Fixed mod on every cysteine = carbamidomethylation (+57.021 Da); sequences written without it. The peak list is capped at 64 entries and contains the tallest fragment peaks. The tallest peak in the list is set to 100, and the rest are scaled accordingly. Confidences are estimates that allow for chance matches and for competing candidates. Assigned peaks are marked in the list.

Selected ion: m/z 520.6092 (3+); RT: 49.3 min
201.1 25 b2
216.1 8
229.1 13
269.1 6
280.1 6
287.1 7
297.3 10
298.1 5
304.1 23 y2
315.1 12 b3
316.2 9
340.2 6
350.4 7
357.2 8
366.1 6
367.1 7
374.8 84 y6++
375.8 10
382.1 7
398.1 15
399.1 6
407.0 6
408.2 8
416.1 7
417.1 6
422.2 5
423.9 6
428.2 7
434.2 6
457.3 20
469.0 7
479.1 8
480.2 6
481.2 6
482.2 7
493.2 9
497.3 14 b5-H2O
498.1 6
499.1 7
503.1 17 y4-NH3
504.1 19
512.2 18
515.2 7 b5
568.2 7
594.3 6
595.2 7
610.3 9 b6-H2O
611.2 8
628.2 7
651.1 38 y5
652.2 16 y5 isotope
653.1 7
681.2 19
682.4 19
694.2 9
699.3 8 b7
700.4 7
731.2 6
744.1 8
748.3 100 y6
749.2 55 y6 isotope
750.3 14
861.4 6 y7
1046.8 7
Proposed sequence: SLNTVLALPMSEER [0.99]
Calculated mass: 1558.8025 Da
Precursor error: +2.1 ppm
Intensity explained: 49%
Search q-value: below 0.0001
Residues the ladder does not order: S1-L2, T4-V5, L6-A7, M10-E12, E13-R14

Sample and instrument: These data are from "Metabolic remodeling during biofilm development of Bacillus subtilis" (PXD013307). Sample source (organism): Bacillus subtilis subsp. subtilis NCIB 3610 = ATCC 6051 = DSM 10. Recorded for this sample: strain: NCIB 3610; material: pellicle biofilm cells; time: 32 h. The proteins had been digested by trypsin. Fragmentation type: HCD. Expect fragment mass errors of up to 0.5 m/z.